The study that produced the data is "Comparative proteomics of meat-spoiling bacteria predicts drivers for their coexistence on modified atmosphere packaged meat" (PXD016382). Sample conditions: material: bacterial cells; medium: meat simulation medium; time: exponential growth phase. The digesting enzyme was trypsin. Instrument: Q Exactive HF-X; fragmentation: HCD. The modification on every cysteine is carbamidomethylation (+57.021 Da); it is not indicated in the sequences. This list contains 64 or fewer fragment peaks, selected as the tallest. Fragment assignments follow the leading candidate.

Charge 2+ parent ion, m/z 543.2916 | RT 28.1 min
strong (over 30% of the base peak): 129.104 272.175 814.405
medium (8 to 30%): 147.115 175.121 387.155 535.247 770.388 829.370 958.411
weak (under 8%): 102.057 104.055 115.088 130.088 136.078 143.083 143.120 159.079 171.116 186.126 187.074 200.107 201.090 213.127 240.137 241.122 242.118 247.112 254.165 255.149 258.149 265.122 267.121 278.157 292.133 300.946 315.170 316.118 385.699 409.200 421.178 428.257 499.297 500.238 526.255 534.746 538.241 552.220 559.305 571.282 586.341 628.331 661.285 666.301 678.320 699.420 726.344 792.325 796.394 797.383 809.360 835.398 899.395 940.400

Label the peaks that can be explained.
mz,ion
175.121,y1 +R
272.175,y2 +P
586.341,y5 +AKD
699.420,y6 +L
187.074,b2 +DA
316.118,b3 +E
387.155,b4 +A
500.238,b5 +L
571.282,b6 +A
814.405,b8 +KD
254.165,y2-18
255.149,y2-17
796.394,b8-18
797.383,b8-17
159.079,a2
201.090,AE internal
315.170,AKD internal
428.257,LAKD internal
102.057,E immonium

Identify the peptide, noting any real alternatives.
DAEALAKDPR
Match probability: 99%
Not ruled out: none close

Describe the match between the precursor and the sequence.
Calc. m/z 543.2829, error +16.0 ppm.

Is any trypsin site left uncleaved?
Number missed: 1, directly after K7.

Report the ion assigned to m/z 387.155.
The peak at m/z 387.155 is b4: the first 4 residues (DAEA), charge 1+.